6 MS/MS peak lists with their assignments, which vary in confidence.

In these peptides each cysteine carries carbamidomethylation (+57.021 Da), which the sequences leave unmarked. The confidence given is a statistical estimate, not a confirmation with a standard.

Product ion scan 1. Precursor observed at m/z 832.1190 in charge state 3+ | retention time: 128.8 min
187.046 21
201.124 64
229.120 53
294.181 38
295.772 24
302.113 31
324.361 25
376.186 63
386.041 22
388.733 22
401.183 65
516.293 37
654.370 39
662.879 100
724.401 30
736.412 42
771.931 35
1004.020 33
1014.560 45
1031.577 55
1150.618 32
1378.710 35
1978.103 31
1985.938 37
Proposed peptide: DLFIATYQAFPPVPNPPRPPTR (prob. 90%)
Modifications: none | Share of listed intensity explained: 62%
Annotated peaks:
* 1031.577 = y9
* 516.293 = y9++
* 662.879 = y12++
* 736.412 = y13++
* 771.931 = y14++
* 229.120 = b2
* 376.186 = b3
* 1014.560 = y9-NH3
* 654.370 = y12-NH3++
* 1004.020 = b18-H2O++
* 201.124 = a2
* 294.181 = int(PPV)

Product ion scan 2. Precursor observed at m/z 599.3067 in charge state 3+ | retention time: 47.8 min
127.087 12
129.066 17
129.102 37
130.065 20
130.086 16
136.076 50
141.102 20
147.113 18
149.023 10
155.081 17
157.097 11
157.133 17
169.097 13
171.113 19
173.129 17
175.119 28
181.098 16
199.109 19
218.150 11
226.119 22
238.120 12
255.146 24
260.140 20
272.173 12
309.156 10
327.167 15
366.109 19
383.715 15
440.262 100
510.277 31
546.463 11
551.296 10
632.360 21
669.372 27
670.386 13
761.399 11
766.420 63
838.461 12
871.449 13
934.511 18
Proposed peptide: GPASTPTYSPAPTQPAPR (prob. 90%)
Modifications: none | Share of listed intensity explained: 60%
Annotated peaks:
* 175.119 = y1
* 272.173 = y2
* 440.262 = y4
* 669.372 = y6
* 766.420 = y7
* 383.715 = y7++
* 934.511 = y9
* 155.081 = b2
* 226.119 = b3
* 255.146 = y2-NH3
* 551.296 = y5-NH3
* 127.087 = a2
* 141.102 = int(PA-CO)
* 169.097 = int(PA)
* 171.113 = int(TP-CO)
* 181.098 = int(TP-H2O)
* 199.109 = int(TP)
* 309.156 = int(PTQ-H2O)
* 327.167 = int(PTQ)
* 136.076 = immonium Y

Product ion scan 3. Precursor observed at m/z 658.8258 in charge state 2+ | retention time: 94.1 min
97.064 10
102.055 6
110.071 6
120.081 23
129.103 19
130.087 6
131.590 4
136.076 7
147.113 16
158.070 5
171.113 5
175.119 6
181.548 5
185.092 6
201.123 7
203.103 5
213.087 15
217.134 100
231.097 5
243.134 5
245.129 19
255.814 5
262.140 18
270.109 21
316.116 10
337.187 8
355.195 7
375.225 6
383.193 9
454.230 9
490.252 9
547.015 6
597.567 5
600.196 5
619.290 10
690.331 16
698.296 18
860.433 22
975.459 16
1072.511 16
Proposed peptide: none found

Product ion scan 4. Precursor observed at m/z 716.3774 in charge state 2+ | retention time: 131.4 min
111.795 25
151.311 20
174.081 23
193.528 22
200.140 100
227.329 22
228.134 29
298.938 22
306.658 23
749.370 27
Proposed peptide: NIVDQIWSFGPR (prob. 60%)
Annotated peaks:
* 749.370 = y6
* 228.134 = b2
* 200.140 = a2

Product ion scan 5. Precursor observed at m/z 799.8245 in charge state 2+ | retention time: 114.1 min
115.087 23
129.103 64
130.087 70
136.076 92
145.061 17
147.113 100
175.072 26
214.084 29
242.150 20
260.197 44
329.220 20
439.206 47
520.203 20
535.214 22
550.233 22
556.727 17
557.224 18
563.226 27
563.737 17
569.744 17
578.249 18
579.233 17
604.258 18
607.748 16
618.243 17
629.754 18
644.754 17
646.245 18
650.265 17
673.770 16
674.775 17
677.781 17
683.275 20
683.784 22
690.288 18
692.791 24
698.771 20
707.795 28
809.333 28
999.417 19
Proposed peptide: unidentified

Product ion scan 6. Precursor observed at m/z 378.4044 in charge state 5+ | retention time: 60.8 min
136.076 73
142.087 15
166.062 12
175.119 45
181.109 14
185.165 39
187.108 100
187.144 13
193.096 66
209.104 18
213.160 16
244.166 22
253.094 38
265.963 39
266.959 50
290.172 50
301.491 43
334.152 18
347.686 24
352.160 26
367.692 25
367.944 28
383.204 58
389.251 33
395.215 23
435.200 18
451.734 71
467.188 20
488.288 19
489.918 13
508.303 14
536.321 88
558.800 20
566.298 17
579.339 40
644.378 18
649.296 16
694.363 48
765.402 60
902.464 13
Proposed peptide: not identified

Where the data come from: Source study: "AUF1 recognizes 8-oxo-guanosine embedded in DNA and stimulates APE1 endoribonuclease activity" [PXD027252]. The origin of the sample is Homo sapiens. Sample details: treatment: bait: dsDNA with 8-oxo-riboG. For digestion, trypsin was used. Instrument and fragmentation method: Q Exactive, HCD.